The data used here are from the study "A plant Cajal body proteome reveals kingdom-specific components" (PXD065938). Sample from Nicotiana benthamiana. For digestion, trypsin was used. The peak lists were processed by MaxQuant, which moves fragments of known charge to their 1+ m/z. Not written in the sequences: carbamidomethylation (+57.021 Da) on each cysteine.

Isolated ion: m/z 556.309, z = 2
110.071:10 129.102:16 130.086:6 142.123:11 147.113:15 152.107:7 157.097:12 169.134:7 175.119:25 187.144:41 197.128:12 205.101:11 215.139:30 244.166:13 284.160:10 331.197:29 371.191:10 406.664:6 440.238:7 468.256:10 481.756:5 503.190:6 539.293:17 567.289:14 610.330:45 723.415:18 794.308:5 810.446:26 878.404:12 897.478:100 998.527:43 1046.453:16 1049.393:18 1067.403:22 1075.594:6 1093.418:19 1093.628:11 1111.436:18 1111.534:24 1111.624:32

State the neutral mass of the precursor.
That works out to 1110.603 Da: (m/z − 1.00728) × 2.

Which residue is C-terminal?
That is lysine (K).

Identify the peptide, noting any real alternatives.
{"LTSSIAAHPSK": 0.99}

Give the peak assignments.
897.478 y9
610.330 y6
998.527 y10
187.144 a2
215.139 b2
331.197 y3
810.446 y8
723.415 y7
539.293 y5
129.102 y1-H2O
147.113 y1
197.128 b2-H2O
284.160 b3-H2O
371.191 b4-H2O
110.071 imm. H
468.256 y4
440.238 y9-H2O 2+
130.086 y1-NH3